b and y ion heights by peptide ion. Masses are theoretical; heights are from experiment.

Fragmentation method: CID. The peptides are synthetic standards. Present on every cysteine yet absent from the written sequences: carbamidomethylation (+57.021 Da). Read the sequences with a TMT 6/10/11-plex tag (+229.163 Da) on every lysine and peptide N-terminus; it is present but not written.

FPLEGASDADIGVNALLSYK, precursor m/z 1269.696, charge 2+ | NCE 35
{376.28, 11.4} [y(1)]  {377.24, 12.5} [b(1)]  {474.29, 5.7} [b(2)]
{539.34, 18.2} [y(2)]  {587.38, 13.6} [b(3)]  {626.37, 58.0} [y(3)]
{716.42, 44.3} [b(4)]  {739.46, 30.7} [y(4)]  {773.44, 11.4} [b(5)]
{844.48, 25.0} [b(6)]  {852.54, 17.0} [y(5)]  {911.99, 2.3} [y(16)^2]
{923.58, 22.7} [y(6)]  {931.51, 10.2} [b(7)]  {976.51, 1.1} [y(17)^2]
{1033.05, 2.3} [y(18)^2]  {1037.62, 39.8} [y(7)]  {1046.54, 96.6} [b(8)]
{1081.58, 19.3} [y(19)^2]  {1117.57, 12.5} [b(9)]  {1136.69, 12.5} [y(8)]
{1193.71, 64.8} [y(9)]  {1232.60, 100.0} [b(10)]  {1306.79, 85.2} [y(10)]
{1345.68, 33.0} [b(11)]  {1402.71, 12.5} [b(12)]  {1421.82, 15.9} [y(11)]
{1492.86, 67.0} [y(12)]  {1501.77, 21.6} [b(13)]  {1607.88, 11.4} [y(13)]
{1615.82, 9.1} [b(14)]  {1686.85, 11.4} [b(15)]  {1694.92, 18.2} [y(14)]
{1765.95, 6.8} [y(15)]  {1799.94, 12.5} [b(16)]  {1822.97, 29.5} [y(16)]
{1913.02, 18.2} [b(17)]  {1952.02, 3.4} [y(17)]  {2000.05, 4.5} [b(18)]

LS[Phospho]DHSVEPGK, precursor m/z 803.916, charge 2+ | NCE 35
{343.25, 8.0} [b(1)]  {376.28, 35.0} [y(1)]  {423.25, 2.0} [y(6)^2]
{425.19, 1.0} [b(5)^2]  {433.30, 4.0} [y(2)]  {474.72, 65.0} [b(6)^2]
{491.78, 5.0} [y(7)^2]  {510.25, 4.0} [b(2)]  {530.35, 100.0} [y(3)]
{549.29, 1.0} [y(8)^2]  {587.77, 2.0} [b(8)^2]  {616.28, 12.0} [b(9)^2]
{625.28, 31.0} [b(3)]  {632.79, 3.0} [y(9)^2]  {659.39, 22.0} [y(4)]
{758.46, 18.0} [y(5)]  {762.34, 11.0} [b(4)]  {845.49, 14.0} [y(6)]
{849.37, 2.0} [b(5)]  {948.44, 4.0} [b(6)]  {982.55, 63.0} [y(7)]
{1077.48, 38.0} [b(7)]  {1097.58, 12.0} [y(8)]  {1174.53, 1.0} [b(8)]
{1231.56, 2.0} [b(9)]  {1264.58, 2.0} [y(9)]

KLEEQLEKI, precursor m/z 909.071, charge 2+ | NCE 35
{430.28, 3.0} [y(5)^2]  {479.80, 1.0} [b(4)^2]  {489.36, 27.0} [y(2)]
{543.83, 4.0} [b(5)^2]  {559.32, 5.0} [y(7)^2]  {587.43, 23.0} [b(1)]
{600.37, 5.0} [b(6)^2]  {618.40, 11.0} [y(3)]  {664.89, 8.0} [b(7)^2]
{700.51, 10.0} [b(2)]  {731.49, 10.0} [y(4)]  {829.55, 56.0} [b(3)]
{843.52, 100.0} [b(8)^2]  {859.55, 20.0} [y(5)]  {958.60, 20.0} [b(4)]
{988.59, 18.0} [y(6)]  {1086.66, 14.0} [b(5)]  {1117.63, 12.0} [y(7)]
{1199.74, 12.0} [b(6)]  {1230.71, 21.0} [y(8)]  {1328.78, 30.0} [b(7)]

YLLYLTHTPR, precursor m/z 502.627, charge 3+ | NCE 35
{175.12, 6.0} [y(1)]  {255.64, 28.0} [y(4)^2]  {272.17, 14.0} [y(2)]
{306.17, 26.0} [y(5)^2]  {362.71, 18.0} [y(6)^2]  {373.22, 42.0} [y(3)]
{393.23, 7.0} [b(1)]  {444.24, 15.0} [y(7)^2]  {506.32, 9.0} [b(2)]
{510.28, 50.0} [y(4)]  {557.32, 1.0} [y(9)^2]  {567.33, 16.0} [b(7)^2]
{611.33, 86.0} [y(5)]  {617.86, 20.0} [b(8)^2]  {619.40, 84.0} [b(3)]
{666.38, 5.0} [b(9)^2]  {724.41, 24.0} [y(6)]  {782.46, 100.0} [b(4)]
{887.47, 6.0} [y(7)]  {895.55, 30.0} [b(5)]  {996.60, 17.0} [b(6)]

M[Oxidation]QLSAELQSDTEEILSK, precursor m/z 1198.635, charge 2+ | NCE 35
{463.31, 40.0} [y(2)]  {576.39, 40.0} [y(3)]  {689.48, 20.0} [y(4)]
{818.52, 20.0} [y(5)]  {905.46, 40.0} [b(6)]  {1018.54, 20.0} [b(7)]
{1048.61, 100.0} [y(7)]  {1146.60, 40.0} [b(8)]  {1250.67, 60.0} [y(9)]
{1348.66, 40.0} [b(10)]  {1378.73, 40.0} [y(10)]  {1491.81, 60.0} [y(11)]
{1620.85, 20.0} [y(12)]  {1691.89, 20.0} [y(13)]  {1778.92, 40.0} [y(14)]

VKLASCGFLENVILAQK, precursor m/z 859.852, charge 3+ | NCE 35
{329.24, 1.0} [b(1)]  {343.75, 4.0} [b(2)^2]  {344.73, 1.0} [y(4)^2]
{376.28, 19.0} [y(1)]  {400.29, 2.0} [b(3)^2]  {401.27, 1.0} [y(5)^2]
{435.81, 2.0} [b(4)^2]  {479.33, 1.0} [b(5)^2]  {504.33, 26.0} [y(2)]
{559.34, 5.0} [b(6)^2]  {572.35, 1.0} [y(8)^2]  {575.37, 51.0} [y(3)]
{587.85, 7.0} [b(7)^2]  {661.39, 18.0} [b(8)^2]  {686.50, 2.0} [b(2)]
{688.46, 57.0} [y(4)]  {717.93, 32.0} [b(9)^2]  {730.94, 1.0} [y(11)^2]
{782.45, 29.0} [b(10)^2]  {799.58, 2.0} [b(3)]  {801.54, 55.0} [y(5)]
{810.95, 3.0} [y(12)^2]  {839.47, 56.0} [b(11)^2]  {870.62, 3.0} [b(4)]
{889.01, 85.0} [b(12)^2]  {889.99, 72.0} [y(14)^2]  {900.61, 9.0} [y(6)]
{945.55, 100.0} [b(13)^2]  {946.53, 13.0} [y(15)^2]  {957.65, 3.0} [b(5)]
{1002.09, 39.0} [b(14)^2]  {1014.65, 11.0} [y(7)]  {1037.61, 44.0} [b(15)^2]
{1101.64, 9.0} [b(16)^2]  {1117.68, 3.0} [b(6)]  {1125.16, 3.0} [y(16)^2]
{1143.69, 9.0} [y(8)]  {1174.70, 4.0} [b(7)]  {1256.78, 3.0} [y(9)]
{1321.77, 4.0} [b(8)]  {1434.85, 3.0} [b(9)]  {1563.90, 5.0} [b(10)]
{1777.01, 1.0} [b(12)]